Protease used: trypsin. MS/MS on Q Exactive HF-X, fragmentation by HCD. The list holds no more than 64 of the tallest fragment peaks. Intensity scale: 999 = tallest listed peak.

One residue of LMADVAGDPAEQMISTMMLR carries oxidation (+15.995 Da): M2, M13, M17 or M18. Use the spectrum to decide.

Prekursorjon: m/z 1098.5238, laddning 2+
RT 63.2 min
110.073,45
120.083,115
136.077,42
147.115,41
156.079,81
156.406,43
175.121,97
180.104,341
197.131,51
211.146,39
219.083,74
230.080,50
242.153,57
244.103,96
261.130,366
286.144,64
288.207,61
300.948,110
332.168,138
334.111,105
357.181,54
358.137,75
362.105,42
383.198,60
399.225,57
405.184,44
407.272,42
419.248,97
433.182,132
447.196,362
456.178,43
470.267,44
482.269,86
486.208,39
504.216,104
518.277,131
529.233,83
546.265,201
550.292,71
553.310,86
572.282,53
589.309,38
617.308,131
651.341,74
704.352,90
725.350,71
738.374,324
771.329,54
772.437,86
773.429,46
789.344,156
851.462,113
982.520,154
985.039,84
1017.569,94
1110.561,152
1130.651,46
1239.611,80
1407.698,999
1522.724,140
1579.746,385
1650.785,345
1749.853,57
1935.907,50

There is a fit between b2 at 261.130, y12 at 1407.698 and y14 at 1579.746 and M2, and none between b2 at 261.130, y12 at 1407.698 and y14 at 1579.746 and M13. b2 at 261.130, y12 at 1407.698 and y14 at 1579.746 will fit M2 but will not fit M17. On the basis of b2 at 261.130, y12 at 1407.698 and y14 at 1579.746, the site that fits is M2, not M18. M2 is the modified position, so the peptide reads LM(ox)ADVAGDPAEQMISTMMLR.

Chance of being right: 0.99
Fragment matches:
175.121  y1
288.207  y2
419.248  y3
550.292  y4
651.341  y5
738.374  y6
851.462  y7
1110.561  y9
1239.611  y10
1407.698  y12
704.352  y12++
1522.724  y13
1579.746  y14
1650.785  y15
1749.853  y16
1935.907  y18
261.130  b2
332.168  b3
447.196  b4
546.265  b5
617.308  b6
197.131  b2-CH4SO
383.198  b4-CH4SO
482.269  b5-CH4SO
725.350  b8-CH4SO
589.309  a6
219.083  internal M(ox)A
286.144  internal ADV
334.111  internal M(ox)AD
357.181  internal ADVA
433.182  internal M(ox)ADV